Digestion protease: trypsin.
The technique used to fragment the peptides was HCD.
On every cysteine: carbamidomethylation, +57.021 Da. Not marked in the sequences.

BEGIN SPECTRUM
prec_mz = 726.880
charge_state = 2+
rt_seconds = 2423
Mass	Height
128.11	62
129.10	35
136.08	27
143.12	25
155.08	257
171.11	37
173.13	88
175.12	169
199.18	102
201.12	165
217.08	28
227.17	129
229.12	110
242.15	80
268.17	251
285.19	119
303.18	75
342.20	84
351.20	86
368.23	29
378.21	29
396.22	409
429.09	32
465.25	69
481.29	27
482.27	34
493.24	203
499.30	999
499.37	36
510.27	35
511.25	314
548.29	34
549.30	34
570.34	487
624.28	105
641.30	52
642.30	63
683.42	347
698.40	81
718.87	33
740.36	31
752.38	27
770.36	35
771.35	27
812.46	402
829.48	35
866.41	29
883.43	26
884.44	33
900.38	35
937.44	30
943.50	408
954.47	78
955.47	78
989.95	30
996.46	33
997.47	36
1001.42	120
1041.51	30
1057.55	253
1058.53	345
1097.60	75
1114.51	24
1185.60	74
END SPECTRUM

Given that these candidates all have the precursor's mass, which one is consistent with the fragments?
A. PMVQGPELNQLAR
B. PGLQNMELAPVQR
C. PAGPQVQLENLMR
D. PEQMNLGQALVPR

Answer: B

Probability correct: 99%
Ion assignments: y1 (175.12), y2 (303.18), y4 (499.30), y5 (570.34), y6 (683.42), y7 (812.46), y8 (943.50), y9 (1057.55), y10 (1185.60), b2 (155.08), b3 (268.17), b4 (396.22), b5 (510.27), b6 (641.30), b7 (770.36), b8 (883.43), b9 (954.47), y4-NH3 (482.27), b4-H2O (378.21), b5-NH3 (493.24), b6-NH3 (624.28), b8-NH3 (866.41), b9-NH3 (937.44), a4 (368.23), internal GL-CO (143.12), internal GL (171.11), internal LQ (242.15), b9 13C (955.47)